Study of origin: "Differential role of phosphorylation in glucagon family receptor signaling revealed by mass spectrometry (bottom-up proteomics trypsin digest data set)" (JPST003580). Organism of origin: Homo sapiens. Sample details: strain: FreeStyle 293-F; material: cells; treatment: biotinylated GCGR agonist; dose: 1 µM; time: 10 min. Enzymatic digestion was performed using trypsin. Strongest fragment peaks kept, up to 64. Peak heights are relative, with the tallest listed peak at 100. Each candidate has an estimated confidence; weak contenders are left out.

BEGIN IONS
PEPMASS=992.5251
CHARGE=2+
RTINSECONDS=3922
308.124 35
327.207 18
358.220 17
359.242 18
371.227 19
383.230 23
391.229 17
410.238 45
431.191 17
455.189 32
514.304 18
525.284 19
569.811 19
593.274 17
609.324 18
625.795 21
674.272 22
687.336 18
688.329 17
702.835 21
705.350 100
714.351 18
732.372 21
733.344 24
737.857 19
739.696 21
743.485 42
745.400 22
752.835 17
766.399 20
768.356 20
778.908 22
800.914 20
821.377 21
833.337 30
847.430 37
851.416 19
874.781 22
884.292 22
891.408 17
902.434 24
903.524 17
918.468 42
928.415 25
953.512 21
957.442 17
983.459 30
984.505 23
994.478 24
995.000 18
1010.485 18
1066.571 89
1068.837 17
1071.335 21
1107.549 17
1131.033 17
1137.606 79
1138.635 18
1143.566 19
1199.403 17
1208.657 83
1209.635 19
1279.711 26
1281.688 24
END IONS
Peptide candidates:
- [Carbamidomethyl]-VGLTNYAAAYC[Carbamidomethyl]TGLLLAR [75%]
Measured neutral mass: 1983.036 Da
Marked peaks:
| m/z | ion |
|---|---|
| 327.207 | b3 |
| 359.242 | y3 |
| 410.238 | b4-H2O |
| 525.284 | y9-NH3²⁺ |
| 687.336 | b6-H2O |
| 688.329 | b6-NH3 |
| 705.350 | b6 |
| 743.485 | y7 |
| 778.908 | y14²⁺ |
| 847.430 | b8 |
| 903.524 | y8 |
| 918.468 | b9 |
| 1066.571 | y9 |
| 1137.606 | y10 |
| 1208.657 | y11 |